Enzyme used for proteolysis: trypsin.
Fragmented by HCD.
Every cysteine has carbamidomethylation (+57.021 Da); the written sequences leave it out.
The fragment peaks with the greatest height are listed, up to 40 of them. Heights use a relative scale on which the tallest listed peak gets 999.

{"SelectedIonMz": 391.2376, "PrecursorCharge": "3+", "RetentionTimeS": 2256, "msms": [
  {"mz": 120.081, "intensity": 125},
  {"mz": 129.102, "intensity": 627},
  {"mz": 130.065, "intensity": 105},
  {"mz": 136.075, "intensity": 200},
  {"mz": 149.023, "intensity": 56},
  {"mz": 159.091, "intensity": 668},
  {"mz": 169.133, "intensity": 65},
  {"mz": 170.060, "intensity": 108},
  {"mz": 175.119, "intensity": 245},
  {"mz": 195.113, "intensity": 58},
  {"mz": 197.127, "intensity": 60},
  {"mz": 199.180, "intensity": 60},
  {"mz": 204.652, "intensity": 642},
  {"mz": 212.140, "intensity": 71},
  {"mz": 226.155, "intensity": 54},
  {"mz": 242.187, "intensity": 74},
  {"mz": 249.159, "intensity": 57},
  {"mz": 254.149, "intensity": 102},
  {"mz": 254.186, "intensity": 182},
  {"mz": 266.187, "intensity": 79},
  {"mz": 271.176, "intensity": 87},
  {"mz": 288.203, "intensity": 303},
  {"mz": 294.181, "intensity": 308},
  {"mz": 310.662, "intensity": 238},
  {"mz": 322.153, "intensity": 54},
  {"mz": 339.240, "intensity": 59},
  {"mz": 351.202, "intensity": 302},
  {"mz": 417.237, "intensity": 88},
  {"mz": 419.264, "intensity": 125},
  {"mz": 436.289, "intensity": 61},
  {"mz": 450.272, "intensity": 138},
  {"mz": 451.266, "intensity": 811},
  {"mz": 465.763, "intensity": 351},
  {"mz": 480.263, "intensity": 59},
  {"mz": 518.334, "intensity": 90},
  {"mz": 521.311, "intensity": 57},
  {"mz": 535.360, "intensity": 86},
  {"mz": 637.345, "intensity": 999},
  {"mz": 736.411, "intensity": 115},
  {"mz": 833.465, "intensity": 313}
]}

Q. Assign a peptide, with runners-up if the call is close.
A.
1. LKPPVWYLR (confidence 99%)

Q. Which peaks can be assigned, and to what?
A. 136.075 = Imm-Y; 159.091 = Imm-W; 169.133 = PV-CO internal; 175.119 = y1; 195.113 = PP internal; 197.127 = PV internal; 226.155 = KP internal; 242.187 = b2; 271.176 = y2-NH3; 288.203 = y2; 294.181 = PPV internal; 310.662 = y4-NH3^2; 339.240 = b3; 417.237 = y6^2; 419.264 = b4-NH3; 436.289 = b4; 451.266 = y3; 465.763 = y7^2; 480.263 = PPVW internal; 518.334 = b5-NH3; 535.360 = b5; 637.345 = y4; 736.411 = y5; 833.465 = y6

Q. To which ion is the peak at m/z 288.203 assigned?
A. Peak at m/z 288.203, assigned y2: the last 2 residues (LR), charge 1+.

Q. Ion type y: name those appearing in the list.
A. y1, y2, y3, y4, y5, y6 and y7.

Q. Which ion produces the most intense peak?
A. m/z 637.345 is labelled y4, which refers to the last 4 residues (WYLR), charge 1+.

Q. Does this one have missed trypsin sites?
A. Zero missed sites.